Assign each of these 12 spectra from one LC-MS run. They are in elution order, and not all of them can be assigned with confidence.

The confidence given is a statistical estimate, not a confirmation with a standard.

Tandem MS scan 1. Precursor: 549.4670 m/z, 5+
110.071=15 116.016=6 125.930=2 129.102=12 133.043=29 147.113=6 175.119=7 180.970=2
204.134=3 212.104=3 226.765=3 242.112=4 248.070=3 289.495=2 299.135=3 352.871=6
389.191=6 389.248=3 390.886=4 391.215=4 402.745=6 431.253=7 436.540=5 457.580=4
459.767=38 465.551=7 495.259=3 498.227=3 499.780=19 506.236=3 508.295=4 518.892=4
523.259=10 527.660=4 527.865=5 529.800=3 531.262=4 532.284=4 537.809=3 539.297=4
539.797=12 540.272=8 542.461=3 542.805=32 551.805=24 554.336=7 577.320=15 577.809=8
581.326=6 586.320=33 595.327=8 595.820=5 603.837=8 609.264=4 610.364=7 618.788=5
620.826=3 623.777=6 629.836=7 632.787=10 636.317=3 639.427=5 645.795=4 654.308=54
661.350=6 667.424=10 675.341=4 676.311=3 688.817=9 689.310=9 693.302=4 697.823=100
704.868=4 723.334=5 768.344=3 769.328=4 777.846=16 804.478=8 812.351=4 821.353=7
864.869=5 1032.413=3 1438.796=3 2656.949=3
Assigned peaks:
y13^2+ 697.823
y12^2+ 654.308
b9^2+ 459.767
b12-H2O^2+ 586.320
b11-H2O^2+ 542.805
imm C(cam) 133.043
b11^2+ 551.805
b10-NH3^2+ 499.780
y14^2+ 777.846
imm H 110.071
b6 667.424
y4 523.259
y13-H2O^2+ 688.817
y13-NH3^2+ 689.310
b7 804.478
b12^2+ 595.327
y13^3+ 465.551
y1 175.119
b8^2+ 431.253
y15^2+ 821.353
b5 554.336
b7^2+ 402.745
y16^2+ 864.869
y11^2+ 618.788
a6 639.427
y12^3+ 436.540
y14^3+ 518.892
y12-NH3^2+ 645.795
y14-NH3^2+ 769.328
b13^2+ 675.341
y17^3+ 609.264
b10^2+ 508.295
int. GPS 242.112
y15-H2O^2+ 812.351
int. SC[Carbamidomethyl] 248.070
y4-NH3 506.236
int. GGPS 299.135
y8^2+ 498.227
int. GGP 212.104
Possible sequences:
* RVLGQLHGGPSSC[Carbamidomethyl]SATGT[Dehydrated]NRSDQYGR | 35%
* RVLGQLHGGPSSC[Carbamidomethyl]SAT[Dehydrated]GTNRSDQYGR | 30%
* RVLGQLHGGPSSC[Carbamidomethyl]SATGTNRS[Dehydrated]DQYGR | 15%
* RVLGQLHGGPSSC[Carbamidomethyl]SATGTNRSD[Dehydrated]QYGR | 10%
Localization is not certain.
Protein: Protease 1 (P15636)
Species: Achromobacter lyticus

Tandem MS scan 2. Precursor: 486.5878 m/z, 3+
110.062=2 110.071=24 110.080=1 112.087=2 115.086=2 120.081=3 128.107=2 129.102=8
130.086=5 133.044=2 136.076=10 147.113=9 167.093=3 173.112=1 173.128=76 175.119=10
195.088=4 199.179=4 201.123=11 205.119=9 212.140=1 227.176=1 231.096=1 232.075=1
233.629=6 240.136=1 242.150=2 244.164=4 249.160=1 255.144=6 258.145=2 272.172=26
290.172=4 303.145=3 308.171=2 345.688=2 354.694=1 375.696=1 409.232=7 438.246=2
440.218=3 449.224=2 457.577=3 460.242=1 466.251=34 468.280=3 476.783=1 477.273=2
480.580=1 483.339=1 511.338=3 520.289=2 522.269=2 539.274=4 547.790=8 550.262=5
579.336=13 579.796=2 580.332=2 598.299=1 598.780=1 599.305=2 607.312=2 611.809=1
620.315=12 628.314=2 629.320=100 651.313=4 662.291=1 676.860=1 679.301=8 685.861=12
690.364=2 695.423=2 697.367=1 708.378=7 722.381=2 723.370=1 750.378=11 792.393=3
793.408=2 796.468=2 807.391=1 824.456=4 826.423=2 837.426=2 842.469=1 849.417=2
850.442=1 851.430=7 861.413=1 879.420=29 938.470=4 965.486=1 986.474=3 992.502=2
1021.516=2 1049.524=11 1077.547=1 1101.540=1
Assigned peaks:
y10^2+ 629.320
a2 173.128
y4 466.251
b7 879.420
y2 272.172
imm H 110.071
y5 579.336
y10-H2O^2+ 620.315
y11^2+ 685.861
b2 201.123
b9 1049.524
b6 750.378
imm Y 136.076
y1 175.119
y3^2+ 205.119
y9^2+ 547.790
y6 708.378
y3 409.232
a7 851.430
y4^2+ 233.629
y2-NH3 255.144
int. YRTE 550.262
y5^2+ 290.172
int. GH 195.088
y8 938.470
y9-NH3^2+ 539.274
y11^3+ 457.577
int. GH-CO 167.093
b7^2+ 440.218
y7 837.426
y6-H2O 690.364
a6 722.381
b4 520.289
y4-NH3 449.224
int. LGH 308.171
y6-H2O^2+ 345.688
imm R-NH3 112.087
b8 992.502
y11-H2O^2+ 676.860
y6^2+ 354.694
b7-H2O 861.413
b6^2+ 375.696
y9-NH3 1077.547
int. TE 231.096
parent-H2O^3+ 480.580
Possible sequences:
* SLYRTEELGHPR | 99%
Protein: Inorganic pyrophosphatase 2, mitochondrial (Ppa2, Q91VM9)
Species: Mus musculus

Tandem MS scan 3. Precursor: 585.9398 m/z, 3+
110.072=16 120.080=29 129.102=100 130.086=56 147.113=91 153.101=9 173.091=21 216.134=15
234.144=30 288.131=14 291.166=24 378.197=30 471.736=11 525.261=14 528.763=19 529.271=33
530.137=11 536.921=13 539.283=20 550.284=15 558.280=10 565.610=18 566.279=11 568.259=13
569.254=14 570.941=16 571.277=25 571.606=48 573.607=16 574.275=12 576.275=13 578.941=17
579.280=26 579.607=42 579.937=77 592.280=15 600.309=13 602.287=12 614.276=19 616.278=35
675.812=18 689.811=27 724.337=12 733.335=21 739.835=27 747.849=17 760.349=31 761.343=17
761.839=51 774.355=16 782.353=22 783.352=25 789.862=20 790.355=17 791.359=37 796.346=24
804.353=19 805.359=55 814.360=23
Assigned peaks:
y1-H2O 129.102
y1 147.113
parent-H2O^3+ 579.937
y1-NH3 130.086
b15^2+ 805.359
b14^2+ 761.839
b5 529.271
y2 234.144
imm F 120.080
b15-H2O^2+ 796.346
y3 291.166
b13^2+ 733.335
b10^2+ 528.763
y11^2+ 614.276
b12^2+ 675.812
y14-H2O^2+ 747.849
y2-H2O 216.134
b6 600.309
b11^2+ 602.287
b9^2+ 471.736
Possible sequences:
* SRGVEAARDNM[Oxidation]FS[Formyl]GSK | 70%

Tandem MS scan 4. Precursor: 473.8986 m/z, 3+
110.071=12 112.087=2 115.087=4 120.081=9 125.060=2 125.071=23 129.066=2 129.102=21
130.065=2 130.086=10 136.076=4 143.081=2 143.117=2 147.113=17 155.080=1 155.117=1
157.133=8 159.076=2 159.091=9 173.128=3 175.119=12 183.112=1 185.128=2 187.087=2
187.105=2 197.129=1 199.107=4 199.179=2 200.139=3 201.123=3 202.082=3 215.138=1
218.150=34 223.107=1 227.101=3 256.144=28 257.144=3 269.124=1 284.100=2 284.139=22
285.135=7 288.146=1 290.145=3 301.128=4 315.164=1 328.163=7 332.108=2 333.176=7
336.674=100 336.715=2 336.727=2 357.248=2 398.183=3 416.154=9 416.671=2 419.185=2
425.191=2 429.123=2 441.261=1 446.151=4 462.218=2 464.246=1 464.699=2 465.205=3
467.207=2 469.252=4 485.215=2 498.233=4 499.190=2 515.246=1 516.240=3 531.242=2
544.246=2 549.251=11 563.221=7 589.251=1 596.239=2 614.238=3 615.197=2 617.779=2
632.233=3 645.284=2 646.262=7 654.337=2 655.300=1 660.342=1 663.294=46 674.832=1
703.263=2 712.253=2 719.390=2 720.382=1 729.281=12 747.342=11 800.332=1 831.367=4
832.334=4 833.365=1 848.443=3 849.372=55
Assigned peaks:
y5^2+ 336.674
y1 175.119
imm H 110.071
b6 747.342
imm F 120.081
int. HYD 416.154
a2 157.133
y5-NH3^2+ 328.163
int. FHYD 563.221
imm Y 136.076
b4 469.252
y2 290.145
b2 185.128
imm R-NH3 112.087
y3 419.185
y5-H2O 654.337
y9^2+ 617.779
y8^2+ 544.246
y7-NH3^2+ 467.207
a4 441.261
y4^2+ 288.146
Possible sequences:
* ALFHYDPREDR picked at isotope +1 | 99%
Protein: MAGUK p55 subfamily member 3 (Mpp3, O88910)
Species: Mus musculus

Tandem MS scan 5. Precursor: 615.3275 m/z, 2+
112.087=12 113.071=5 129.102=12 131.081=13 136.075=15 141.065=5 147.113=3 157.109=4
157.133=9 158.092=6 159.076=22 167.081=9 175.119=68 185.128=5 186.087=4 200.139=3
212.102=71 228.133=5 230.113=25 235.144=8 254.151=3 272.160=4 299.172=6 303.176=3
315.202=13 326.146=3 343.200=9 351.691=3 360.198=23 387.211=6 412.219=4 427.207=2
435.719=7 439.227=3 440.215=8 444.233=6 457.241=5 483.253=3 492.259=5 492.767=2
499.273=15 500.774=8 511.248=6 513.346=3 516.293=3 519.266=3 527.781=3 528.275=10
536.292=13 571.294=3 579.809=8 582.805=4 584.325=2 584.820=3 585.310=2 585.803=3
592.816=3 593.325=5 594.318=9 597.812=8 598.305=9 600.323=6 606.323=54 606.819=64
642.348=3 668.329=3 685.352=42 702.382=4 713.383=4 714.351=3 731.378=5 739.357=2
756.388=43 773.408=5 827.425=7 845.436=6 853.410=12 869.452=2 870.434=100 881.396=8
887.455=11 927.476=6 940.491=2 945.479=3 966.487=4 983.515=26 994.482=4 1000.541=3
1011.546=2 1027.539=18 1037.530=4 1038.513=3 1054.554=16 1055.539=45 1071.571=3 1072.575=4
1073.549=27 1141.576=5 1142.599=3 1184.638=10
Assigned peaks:
y7-NH3 870.434
b3-H2O 212.102
y1 175.119
parent-NH3^2+ 606.819
parent-H2O^2+ 606.323
b10 1055.539
y6-NH3 756.388
y5-NH3 685.352
y8-NH3 983.515
b3 230.113
y3 360.198
b2 159.076
a10 1027.539
y9-NH3 1054.554
y4-NH3 499.273
a2 131.081
a4 315.202
y9^2+ 536.292
imm R-NH3 112.087
y7 887.455
b6 528.275
int. AL-CO 157.133
b4 343.200
b5-NH3 440.215
y8^2+ 500.774
y10^2+ 579.809
y7-NH3^2+ 435.719
y1-NH3 158.092
b6-NH3 511.248
y6^2+ 387.211
y7^2+ 444.233
int. ALN 299.172
b9 927.476
b5 457.241
int. LN 228.133
b2-H2O 141.065
y6 773.408
int. AL 185.128
y10-NH3 1141.576
y8-NH3^2+ 492.259
y5 702.382
y1-H2O 157.109
b10-H2O 1037.530
y9 isotope 1072.575
int. SAL 272.160
int. NA 186.087
y4 516.293
y2 303.176
y8 1000.541
b7 714.351
b10-H2O^2+ 519.266
b10-NH3 1038.513
y10-NH3^2+ 571.294
y9 1071.571
y9-NH3^2+ 527.781
b5-H2O 439.227
y5^2+ 351.691
int. SAL-H2O 254.151
int. LN-CO 200.139
Possible sequences:
* ASALNAWRGQR | 99%

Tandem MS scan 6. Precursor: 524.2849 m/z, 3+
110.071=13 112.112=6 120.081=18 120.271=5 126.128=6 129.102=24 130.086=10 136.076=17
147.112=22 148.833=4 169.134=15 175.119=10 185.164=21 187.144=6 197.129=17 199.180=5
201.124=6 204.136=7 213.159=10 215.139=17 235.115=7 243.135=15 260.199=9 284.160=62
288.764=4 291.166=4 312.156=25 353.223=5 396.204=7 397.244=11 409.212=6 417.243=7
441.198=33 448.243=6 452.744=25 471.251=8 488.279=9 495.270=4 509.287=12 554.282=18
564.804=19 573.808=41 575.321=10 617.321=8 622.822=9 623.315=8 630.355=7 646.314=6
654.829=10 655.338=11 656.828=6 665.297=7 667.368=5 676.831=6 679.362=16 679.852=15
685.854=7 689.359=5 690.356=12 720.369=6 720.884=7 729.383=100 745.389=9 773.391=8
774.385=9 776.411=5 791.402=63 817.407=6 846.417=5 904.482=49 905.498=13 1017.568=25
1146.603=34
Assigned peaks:
y13^2+ 729.383
y7 791.402
a3 284.160
y8 904.482
y10^2+ 573.808
y10 1146.603
int. DT[Dehydrated]IE 441.198
y8^2+ 452.744
b3 312.156
y9 1017.568
y1-H2O 129.102
y1 147.112
y10-H2O^2+ 564.804
b5 554.282
int. IT 215.139
int. T[Dehydrated]I 197.129
int. T[Dehydrated]I-CO 169.134
int. IE 243.135
y9^2+ 509.287
y6 690.356
y5 575.321
y1-NH3 130.086
y7-NH3 774.385
y7-H2O 773.391
y7^2+ 396.204
y2 204.136
y11^2+ 630.355
int. IT-CO 187.144
a2 201.124
y13-H2O^2+ 720.369
b6 667.368
y3 291.166
Possible sequences:
* IDT[Dehydrated]IEIITDRQSGK | 65%
* ID[Dehydrated]TIEIITDRQSGK | 25%
Localization is not certain.

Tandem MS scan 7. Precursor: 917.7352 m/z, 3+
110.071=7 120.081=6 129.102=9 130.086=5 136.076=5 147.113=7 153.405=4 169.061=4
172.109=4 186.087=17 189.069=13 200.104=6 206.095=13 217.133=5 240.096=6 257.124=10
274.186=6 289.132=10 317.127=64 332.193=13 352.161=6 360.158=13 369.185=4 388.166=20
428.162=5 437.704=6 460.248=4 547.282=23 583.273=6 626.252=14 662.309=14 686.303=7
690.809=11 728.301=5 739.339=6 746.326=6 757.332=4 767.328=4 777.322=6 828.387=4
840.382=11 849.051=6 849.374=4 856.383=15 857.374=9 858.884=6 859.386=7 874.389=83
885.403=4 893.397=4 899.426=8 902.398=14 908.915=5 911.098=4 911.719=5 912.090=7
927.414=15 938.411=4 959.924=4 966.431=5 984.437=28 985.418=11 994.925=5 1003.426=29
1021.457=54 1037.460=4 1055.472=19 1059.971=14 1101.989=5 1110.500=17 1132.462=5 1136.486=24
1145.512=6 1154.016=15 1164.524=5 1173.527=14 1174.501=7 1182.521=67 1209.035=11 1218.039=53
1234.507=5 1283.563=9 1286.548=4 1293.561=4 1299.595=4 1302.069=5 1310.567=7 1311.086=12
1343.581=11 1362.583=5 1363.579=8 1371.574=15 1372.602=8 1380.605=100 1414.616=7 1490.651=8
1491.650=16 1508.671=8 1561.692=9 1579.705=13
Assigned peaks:
y12 1380.605
y8 874.389
y22^2+ 1182.521
b3 317.127
y9 1021.457
y23^2+ 1218.039
y18^2+ 1003.426
y10 1136.486
y5 547.282
b4 388.166
y20^2+ 1110.500
int. GQ 186.087
y13-NH3 1491.650
y21^2+ 1154.016
b14 1371.574
y8-H2O 856.383
y19^2+ 1059.971
y6 662.309
y22-H2O^2+ 1173.527
y16^2+ 902.398
b2 189.069
y14 1579.705
y3 332.193
y12^2+ 690.809
y23-H2O^2+ 1209.035
int. GQA 257.124
a3 289.132
y1-H2O 129.102
y8-NH3 857.374
y14-H2O 1561.692
y11 1283.563
y12-NH3 1363.579
y13-H2O 1490.651
y13 1508.671
y25^2+ 1310.567
y1 147.113
y15^2+ isotope 859.386
imm H 110.071
b14^2+ 686.303
y13-NH3^2+ 746.326
int. QA 200.104
y21-NH3^2+ 1145.512
imm F 120.081
y8^2+ 437.704
y15^2+ 858.884
y25-NH3^2+ 1302.069
y12-H2O 1362.583
y20-NH3^2+ 1101.989
b5-NH3 428.162
y18-NH3^2+ 994.925
parent-H2O^3+ 911.719
y1-NH3 130.086
y4 460.248
y17^2+ 959.924
y16-H2O^2+ 893.397
int. QA-CO 172.109
Possible sequences:
* MGQAGSTISN[Deamidated]SHAQPFDFPDDSQNAK | 98%
Protein: Gap junction alpha-1 protein (Gja1, P23242)
Species: Mus musculus

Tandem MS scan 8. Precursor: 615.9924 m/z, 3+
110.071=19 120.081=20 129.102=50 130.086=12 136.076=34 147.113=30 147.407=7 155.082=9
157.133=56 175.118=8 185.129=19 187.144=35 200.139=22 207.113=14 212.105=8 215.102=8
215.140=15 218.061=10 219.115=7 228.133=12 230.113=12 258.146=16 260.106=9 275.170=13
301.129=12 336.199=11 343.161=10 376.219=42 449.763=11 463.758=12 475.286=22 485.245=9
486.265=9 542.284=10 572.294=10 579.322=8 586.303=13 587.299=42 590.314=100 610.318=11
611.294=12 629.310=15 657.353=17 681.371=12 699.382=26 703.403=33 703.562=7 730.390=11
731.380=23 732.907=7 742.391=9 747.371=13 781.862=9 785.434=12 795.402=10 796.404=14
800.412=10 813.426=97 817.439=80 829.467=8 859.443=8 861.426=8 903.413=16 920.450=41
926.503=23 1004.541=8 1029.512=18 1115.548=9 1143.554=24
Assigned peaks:
y5 590.314
b7 813.426
y7 817.439
a2 157.133
y1-H2O 129.102
y3 376.219
y8 920.450
int. TL-CO 187.144
imm Y 136.076
y6 703.403
y1 147.113
b6 699.382
b10 1143.554
b8 926.503
y4 475.286
int. LN-CO 200.139
imm H 110.071
b2 185.129
b9 1029.512
y2-NH3 258.146
y8-NH3 903.413
int. TL 215.140
b7-NH3 796.404
y2 275.170
b5 586.303
int. YH 301.129
y1-NH3 130.086
b8^2+ 463.758
int. LN 228.133
y12^2+ 681.371
int. TQ 230.113
a7 785.434
parent-NH3^3+ 610.318
int. NID 343.161
int. CN 218.061
b10^2+ 572.294
y7-NH3 800.412
b7-H2O 795.402
b4 485.245
int. DV 215.102
int. TQ-H2O 212.105
Possible sequences:
* AIYHTLNLCNIDVTQK | 90%

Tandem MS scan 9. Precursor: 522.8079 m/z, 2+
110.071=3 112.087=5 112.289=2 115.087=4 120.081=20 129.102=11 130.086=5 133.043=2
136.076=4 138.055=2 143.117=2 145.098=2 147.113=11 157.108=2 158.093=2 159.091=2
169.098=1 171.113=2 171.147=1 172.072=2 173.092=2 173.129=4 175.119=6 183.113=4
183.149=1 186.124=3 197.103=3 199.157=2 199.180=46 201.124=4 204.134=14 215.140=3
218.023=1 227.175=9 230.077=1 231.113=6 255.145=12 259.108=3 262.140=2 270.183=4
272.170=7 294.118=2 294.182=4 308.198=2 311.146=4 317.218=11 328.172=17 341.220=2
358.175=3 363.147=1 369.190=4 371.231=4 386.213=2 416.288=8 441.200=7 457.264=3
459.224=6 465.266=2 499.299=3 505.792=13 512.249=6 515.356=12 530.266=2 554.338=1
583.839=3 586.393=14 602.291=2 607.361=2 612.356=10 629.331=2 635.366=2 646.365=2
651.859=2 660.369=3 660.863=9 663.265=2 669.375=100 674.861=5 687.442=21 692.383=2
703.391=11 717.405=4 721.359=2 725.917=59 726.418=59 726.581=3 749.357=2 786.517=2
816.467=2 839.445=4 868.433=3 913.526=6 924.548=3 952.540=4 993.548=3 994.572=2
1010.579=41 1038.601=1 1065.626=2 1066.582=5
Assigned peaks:
y7 687.442
imm F 120.081
y6 586.393
y2 204.134
y5 515.356
y3 317.218
y1-H2O 129.102
y1 147.113
y4 416.288
b4 459.224
b5-H2O 512.249
a2 231.113
y1-NH3 130.086
y2-H2O 186.124
b3 358.175
b2 259.108
y8 786.517
b5 530.266
b6 629.331
Possible sequences:
* [Glu->pyro-Glu]-EFVTAVVLGK | 75%

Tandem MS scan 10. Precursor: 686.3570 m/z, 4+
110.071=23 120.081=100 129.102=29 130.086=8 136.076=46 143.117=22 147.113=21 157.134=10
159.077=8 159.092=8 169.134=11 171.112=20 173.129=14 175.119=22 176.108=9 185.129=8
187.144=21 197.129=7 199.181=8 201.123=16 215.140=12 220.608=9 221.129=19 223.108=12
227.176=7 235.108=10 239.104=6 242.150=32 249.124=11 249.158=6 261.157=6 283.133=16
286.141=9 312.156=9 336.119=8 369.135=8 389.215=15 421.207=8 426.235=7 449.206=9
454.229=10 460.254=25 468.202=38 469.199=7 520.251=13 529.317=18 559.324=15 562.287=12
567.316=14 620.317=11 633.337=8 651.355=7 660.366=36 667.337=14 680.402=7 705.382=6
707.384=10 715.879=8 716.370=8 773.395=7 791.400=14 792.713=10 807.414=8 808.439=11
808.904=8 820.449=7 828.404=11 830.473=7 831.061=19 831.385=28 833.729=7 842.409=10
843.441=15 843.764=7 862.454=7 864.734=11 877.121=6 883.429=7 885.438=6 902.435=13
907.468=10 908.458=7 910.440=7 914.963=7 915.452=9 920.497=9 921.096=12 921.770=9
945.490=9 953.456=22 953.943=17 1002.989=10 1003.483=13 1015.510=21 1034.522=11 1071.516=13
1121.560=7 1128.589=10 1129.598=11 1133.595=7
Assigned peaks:
y6 660.366
b3 242.150
y4 460.254
a2 143.117
y1 175.119
b2 171.112
y5 559.324
y3 389.215
b16^2+ 842.409
y9 945.490
y8 830.473
Possible sequences:
* GLALDTEAELERQDAALDGITVAVDR picked at isotope +1 | 90%
Protein: Synaptosomal-associated protein 47 (Snap47, Q8R570)
Species: Mus musculus

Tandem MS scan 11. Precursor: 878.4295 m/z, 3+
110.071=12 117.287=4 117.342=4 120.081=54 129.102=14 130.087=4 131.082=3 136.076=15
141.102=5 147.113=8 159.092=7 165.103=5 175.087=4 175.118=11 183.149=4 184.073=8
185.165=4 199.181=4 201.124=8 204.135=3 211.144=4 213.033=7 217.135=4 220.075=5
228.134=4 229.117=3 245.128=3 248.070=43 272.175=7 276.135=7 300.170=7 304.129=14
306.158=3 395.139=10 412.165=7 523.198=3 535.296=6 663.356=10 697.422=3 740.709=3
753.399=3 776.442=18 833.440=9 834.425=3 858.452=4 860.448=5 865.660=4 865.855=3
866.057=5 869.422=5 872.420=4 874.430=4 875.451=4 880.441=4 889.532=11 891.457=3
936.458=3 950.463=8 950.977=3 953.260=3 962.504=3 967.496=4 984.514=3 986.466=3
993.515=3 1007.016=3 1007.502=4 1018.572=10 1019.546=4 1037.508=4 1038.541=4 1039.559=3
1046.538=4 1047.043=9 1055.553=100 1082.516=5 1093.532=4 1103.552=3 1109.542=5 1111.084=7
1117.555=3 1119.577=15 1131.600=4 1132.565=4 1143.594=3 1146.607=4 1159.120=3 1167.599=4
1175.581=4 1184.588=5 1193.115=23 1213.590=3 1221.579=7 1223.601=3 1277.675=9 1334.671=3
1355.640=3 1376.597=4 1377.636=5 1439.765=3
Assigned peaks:
y17^2+ 1055.553
imm F 120.081
b2 248.070
y19^2+ 1193.115
y6 776.442
y18^2+ 1119.577
y7 889.532
y1 175.118
y8 1018.572
b3 395.139
y5 663.356
y10 1277.675
y17-NH3^2+ 1047.043
y15^2+ 950.463
y18-NH3^2+ 1111.084
int. FQ 276.135
y4 535.296
a2 220.075
y19-NH3^2+ 1184.588
y17-H2O^2+ 1046.538
y9 1146.607
int. PL-CO 183.149
int. PL 211.144
parent-NH3^3+ 872.420
y16^2+ 1007.016
b11 1355.640
b4 523.198
Possible sequences:
* SC[Carbamidomethyl]FQPLFRFGDMQEIIQNFVR picked at isotope +1 | 99%

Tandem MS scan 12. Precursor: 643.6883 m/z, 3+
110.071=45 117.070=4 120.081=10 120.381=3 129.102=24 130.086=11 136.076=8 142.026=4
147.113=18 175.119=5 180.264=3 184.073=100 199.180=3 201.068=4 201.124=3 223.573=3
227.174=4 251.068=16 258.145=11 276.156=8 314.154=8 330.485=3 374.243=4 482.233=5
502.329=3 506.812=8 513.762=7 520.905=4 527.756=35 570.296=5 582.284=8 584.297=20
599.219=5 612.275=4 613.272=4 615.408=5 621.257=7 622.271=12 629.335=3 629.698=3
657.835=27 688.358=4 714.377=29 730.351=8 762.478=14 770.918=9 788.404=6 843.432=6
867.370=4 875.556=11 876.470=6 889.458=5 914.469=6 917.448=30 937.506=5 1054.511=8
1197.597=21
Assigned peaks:
imm H 110.071
b9^2+ 527.756
b8 917.448
b12^2+ 714.377
b11^2+ 657.835
y1-H2O 129.102
b10^2+ 584.297
y1 147.113
y6 762.478
y7 875.556
y2-H2O 258.145
y1-NH3 130.086
imm F 120.081
b13^2+ 770.918
y8^2+ 506.812
y2 276.156
b9 1054.511
b7 788.404
b5 570.296
a8 889.458
y5 615.408
int. IFL 374.243
int. LL 227.174
y4 502.329
int. LL-CO 199.180
Possible sequences:
* [Carbamyl]-GAIREFAEHIFLLIEK | 70%

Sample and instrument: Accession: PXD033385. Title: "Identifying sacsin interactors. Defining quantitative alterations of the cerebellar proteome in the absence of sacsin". Species in the dataset: Homo sapiens and Mus musculus. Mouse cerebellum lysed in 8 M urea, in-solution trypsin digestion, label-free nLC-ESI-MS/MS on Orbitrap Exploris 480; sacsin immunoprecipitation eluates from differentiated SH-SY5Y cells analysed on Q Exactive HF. Experimental condition: strain: C57BL/6; material: cerebellum; genotype: Sacs knockout; extract: whole tissue lysate (8 M urea); method: Orbitrap Exploris 480. The protease here was trypsin. Fragmentation mode: HCD.